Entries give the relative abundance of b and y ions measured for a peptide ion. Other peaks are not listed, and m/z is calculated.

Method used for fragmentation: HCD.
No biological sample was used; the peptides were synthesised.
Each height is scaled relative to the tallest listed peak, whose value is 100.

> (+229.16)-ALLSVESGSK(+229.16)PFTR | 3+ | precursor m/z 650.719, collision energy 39
175.119	78	y1
276.167	8	y2
301.207	92	b1
414.291	95	b2
423.235	3	y3
439.276	12	y5 2+
482.793	8	y6 2+
511.303	17	y7 2+
520.288	70	y4
527.375	77	b3
554.819	100	y8 2+
614.407	92	b4
619.341	20	y9 2+
668.875	12	y10 2+
712.391	47	y11 2+
713.476	33	b5
715.935	66	b10 2+
768.933	48	y12 2+
825.475	44	y13 2+
837.995	12	b12 2+
842.518	41	b6
877.546	6	y5
888.519	27	b13 2+
929.551	8	b7
964.578	8	y6
986.572	5	b8
1021.599	14	y7
1073.604	6	b9
1108.631	23	y8
1237.674	23	y9
1336.742	11	y10
1423.774	19	y11
1536.858	3	y12

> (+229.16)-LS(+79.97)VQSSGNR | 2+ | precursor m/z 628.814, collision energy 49
175.119	100	y1
289.162	9	y2
343.254	56	b1
346.183	17	y3
433.215	17	y4
510.253	2	b2
520.247	16	y5
648.306	8	y6
737.380	2	b4
747.374	10	y7

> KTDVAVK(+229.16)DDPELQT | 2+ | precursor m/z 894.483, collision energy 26
248.124	2	y2
361.208	2	y3
543.821	16	b8 2+
587.304	15	y5
601.335	100	b9 2+
702.330	3	y6
714.383	16	b11 2+
770.925	20	b12 2+
834.954	42	b13 2+
1086.636	4	b8
1174.615	2	y8
1201.663	13	b9
1344.721	1	y10
1443.789	1	y11

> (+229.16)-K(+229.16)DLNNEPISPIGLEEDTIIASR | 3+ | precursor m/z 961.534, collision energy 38
175.119	13	y1
262.151	5	y2
294.218	2	b1 2+
333.188	9	y3
351.731	39	b2 2+
408.273	6	b3 2+
446.272	9	y4
465.295	22	b4 2+
522.316	48	b5 2+
559.356	5	y5
586.837	100	b6 2+
587.428	6	b1
635.364	79	b7 2+
660.404	42	y6
691.906	21	b8 2+
702.455	16	b2
707.383	2	y13 2+
735.422	15	b9 2+
775.431	13	y7
783.948	1	b10 2+
815.539	5	b3
840.490	1	b11 2+
869.001	2	b12 2+
904.473	12	y8
929.582	9	b4
1033.516	15	y9
1034.531	6	y19 2+
1043.625	12	b5
1146.600	8	y10
1172.668	19	b6
1203.622	33	y11
1269.720	3	b7
1316.706	8	y12
1382.804	2	b8
1413.758	24	y13
1469.836	1	b9
1500.790	11	y14
1613.875	2	y15
1710.927	4	y16

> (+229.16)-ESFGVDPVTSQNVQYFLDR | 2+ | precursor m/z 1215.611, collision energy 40
175.119	45	y1
290.146	5	y2
359.213	47	b1
403.230	5	y3
446.245	39	b2
550.298	7	y4
593.313	23	b3
650.335	50	b4
713.362	9	y5
749.403	21	b5
841.420	8	y6
864.430	100	b6
940.489	7	y7
961.483	5	b7
1054.532	6	y8
1060.551	11	b8
1161.599	3	b9
1182.590	4	y9
1248.631	1	b10
1269.622	8	y10
1370.670	9	y11
1376.690	2	b11
1469.738	3	y12
1490.732	2	b12
1566.791	58	y13
1681.818	3	y14
1837.908	2	y16

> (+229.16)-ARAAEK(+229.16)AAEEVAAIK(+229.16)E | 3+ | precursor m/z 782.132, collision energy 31
457.308	8	b2
505.318	44	y2
543.345	14	b6 2+
578.864	20	b7 2+
614.382	31	b8 2+
618.402	32	y3
678.904	61	b9 2+
689.440	41	y4
728.425	17	b5
743.425	100	b10 2+
760.477	63	y5
792.959	87	b11 2+
808.985	20	y11 2+
828.478	64	b12 2+
859.545	22	y6
863.996	57	b13 2+
909.025	6	y13 2+
920.538	27	b14 2+
944.543	9	y14 2+
988.588	16	y7
1117.630	6	y8

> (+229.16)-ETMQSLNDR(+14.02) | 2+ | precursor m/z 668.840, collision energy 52
189.135	100	y1
266.148	7	y4 2+
359.213	50	b1
418.204	3	y3
460.260	50	b2
531.289	2	y4
591.301	23	b3
618.321	2	y5
719.360	14	b4
806.392	3	b5

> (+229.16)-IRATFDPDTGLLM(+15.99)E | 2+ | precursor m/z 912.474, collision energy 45
148.060	7	y1
295.096	33	y2
343.254	20	b1
408.180	2	y3
499.355	16	b2
515.798	7	b7 2+
570.393	2	b3
573.311	47	b8 2+
623.835	9	b9 2+
652.346	16	b10 2+
671.440	4	b4
818.509	11	b5
933.536	100	b6
1145.615	11	b8
1303.684	4	b10

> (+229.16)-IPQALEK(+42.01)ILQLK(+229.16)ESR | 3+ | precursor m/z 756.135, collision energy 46
175.119	30	y1
262.151	44	y2
343.254	100	b1
568.366	19	b3
639.403	36	b4
748.451	12	y4
752.487	18	b5
861.536	20	y5
881.529	20	b6
989.594	25	y6
1051.635	12	b7
1102.678	40	y7
1215.762	19	y8
1385.868	15	y9
1514.910	10	y10

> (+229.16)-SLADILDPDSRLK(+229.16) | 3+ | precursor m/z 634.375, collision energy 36
317.202	3	b1
366.750	80	y4 2+
376.276	6	y1
430.286	4	b2
472.790	100	y6 2+
489.360	5	y2
501.323	4	b3
616.350	21	b4
643.388	6	y9 2+
729.434	9	b5
792.962	2	y12 2+
842.518	3	b6
944.573	2	y6
957.545	38	b7
1169.625	3	b9

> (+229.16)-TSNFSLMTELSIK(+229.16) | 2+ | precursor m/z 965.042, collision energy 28
331.218	22	b1
376.276	100	y1
418.250	10	b2
489.360	19	y2
532.293	21	b3
576.392	35	y3
679.361	24	b4
689.476	45	y4
766.393	14	b5
818.518	23	y5
879.477	23	b6
919.566	36	y6
1010.518	29	b7
1050.607	29	y7
1111.566	12	b8
1240.608	26	b9
1250.723	13	y9
1353.692	22	b10
1397.791	13	y10
1440.724	21	b11
1553.808	13	b12